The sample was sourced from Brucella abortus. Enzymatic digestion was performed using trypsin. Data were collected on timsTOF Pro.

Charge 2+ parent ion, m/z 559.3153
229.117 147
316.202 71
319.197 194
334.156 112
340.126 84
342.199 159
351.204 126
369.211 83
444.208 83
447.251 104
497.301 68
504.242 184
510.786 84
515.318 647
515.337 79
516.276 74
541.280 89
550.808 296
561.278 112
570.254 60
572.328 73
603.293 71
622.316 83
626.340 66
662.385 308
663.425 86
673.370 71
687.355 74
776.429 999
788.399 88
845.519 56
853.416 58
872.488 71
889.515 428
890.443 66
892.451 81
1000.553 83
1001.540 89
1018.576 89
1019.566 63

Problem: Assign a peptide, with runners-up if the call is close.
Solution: VEINFPVTAK, 99%

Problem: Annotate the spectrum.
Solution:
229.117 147 b2
316.202 71 ?
319.197 194 y3
334.156 112 ?
340.126 84 ?
342.199 159 b3
351.204 126 ?
369.211 83 internal PVTA
444.208 83 ?
447.251 104 ?
497.301 68 y5-18
504.242 184 internal EINF
510.786 84 ?
515.318 647 y5
515.337 79 ?
516.276 74 ?
541.280 89 ?
550.808 296 p-17^2
561.278 112 ?
570.254 60 ?
572.328 73 ?
603.293 71 ?
622.316 83 ?
626.340 66 ?
662.385 308 y6
663.425 86 ?
673.370 71 ?
687.355 74 ?
776.429 999 y7
788.399 88 ?
845.519 56 ?
853.416 58 ?
872.488 71 y8-17
889.515 428 y8
890.443 66 ?
892.451 81 ?
1000.553 83 y9-18
1001.540 89 y9-17
1018.576 89 ?
1019.566 63 ?

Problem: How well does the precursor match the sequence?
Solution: Against the calculated m/z of 559.3162, the error is -1.7 ppm.